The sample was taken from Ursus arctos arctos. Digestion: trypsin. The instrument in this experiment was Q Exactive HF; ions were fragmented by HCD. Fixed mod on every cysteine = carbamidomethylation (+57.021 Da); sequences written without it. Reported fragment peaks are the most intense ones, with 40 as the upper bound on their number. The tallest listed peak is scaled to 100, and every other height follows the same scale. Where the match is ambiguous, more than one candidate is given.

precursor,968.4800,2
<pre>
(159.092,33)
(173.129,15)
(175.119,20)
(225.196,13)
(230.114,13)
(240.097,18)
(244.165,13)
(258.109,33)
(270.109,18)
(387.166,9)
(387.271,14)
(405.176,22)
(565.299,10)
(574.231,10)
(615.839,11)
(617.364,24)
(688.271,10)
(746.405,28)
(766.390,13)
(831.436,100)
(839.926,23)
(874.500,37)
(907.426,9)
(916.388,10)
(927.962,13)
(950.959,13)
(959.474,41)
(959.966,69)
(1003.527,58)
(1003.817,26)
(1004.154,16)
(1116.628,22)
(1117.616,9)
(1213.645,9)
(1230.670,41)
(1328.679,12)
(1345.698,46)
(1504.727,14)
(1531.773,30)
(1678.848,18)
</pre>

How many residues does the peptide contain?
15 residues.

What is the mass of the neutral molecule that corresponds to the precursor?
With 1.00728 as the proton mass, (m/z − 1.00728) × 2 = 1934.945 Da.

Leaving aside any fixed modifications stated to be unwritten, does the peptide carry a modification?
Modifications to report: none.

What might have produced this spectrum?
QEFWDNLEKETEVLR
P(correct): 99%
Competing matches: none close

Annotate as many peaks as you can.
y1 175.119, y3 387.271, y5 617.364, y6 746.405, y7 874.500, y9 1116.628, y10 1230.670, y10^2 615.839, y11 1345.698, y12 1531.773, y12^2 766.390, y13 1678.848, y13^2 839.926, b2 258.109, b3 405.176, y10-NH3 1213.645, y11-NH3 1328.679, b2-H2O 240.097, b3-H2O 387.166, b4-NH3 574.231, b5-H2O 688.271, b7-NH3 916.388, a2 230.114, p-H2O^2 959.474, p-NH3^2 959.966, imm(W) 159.092

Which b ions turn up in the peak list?
b2 and b3.

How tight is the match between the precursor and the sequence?
Error in ppm: +4.2 (calculated m/z 968.4760).

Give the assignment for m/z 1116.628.
The peak at m/z 1116.628 is y9: the last 9 residues (LEKETEVLR), charge 1+.

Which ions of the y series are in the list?
y1, y3, y5, y6, y7, y9, y10, y11, y12 and y13.